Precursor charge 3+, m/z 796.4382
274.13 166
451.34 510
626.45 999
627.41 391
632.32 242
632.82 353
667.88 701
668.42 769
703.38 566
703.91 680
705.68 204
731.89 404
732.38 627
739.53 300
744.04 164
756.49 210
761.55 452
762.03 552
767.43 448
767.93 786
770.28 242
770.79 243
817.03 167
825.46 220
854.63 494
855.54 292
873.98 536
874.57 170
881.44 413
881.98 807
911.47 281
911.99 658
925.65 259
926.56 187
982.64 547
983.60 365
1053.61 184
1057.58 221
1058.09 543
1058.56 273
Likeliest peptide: [TMTpro]-TETQSVAELAAGADLPVGVVR
How sure: 90%
PTMs: a TMTpro tag on the N-terminus; Precursor error: -4.2 ppm; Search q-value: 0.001; Protein match: Multi-component regulatory system-2 (KY5_0537c, A0A291Q232); Position in protein: 78-98; Neutral mass: 2386.293 Da; Order not fixed by the main ion series: T1-A10, P16-V19, V20-R21
Peak identities: 626.45 [y6]; 667.88 [b10++]; 732.38 [b12++]; 703.38 [b11++]; 982.64 [y10]; 854.63 [y8]; 767.43 [b13++]; 881.44 [b15++]; 627.41 [y6 13C]; 983.60 [y10 13C]; 739.53 [y7]; 855.54 [y8 13C]; 925.65 [y9]; 1057.58 [b19++]; 926.56 [y9 13C]; 1053.61 [y11]; 274.13 [y2]

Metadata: Material from Streptomyces formicae was analysed. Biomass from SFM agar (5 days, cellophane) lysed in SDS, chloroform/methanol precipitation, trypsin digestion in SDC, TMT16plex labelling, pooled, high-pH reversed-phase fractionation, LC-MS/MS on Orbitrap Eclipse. Sample conditions: material: whole-cell biomass; medium: SFM agar; time: 5 days growth. Cleaved with trypsin. Mass spectrometer Orbitrap Eclipse, fragmentation CID. Fragment tolerance: 0.5 m/z.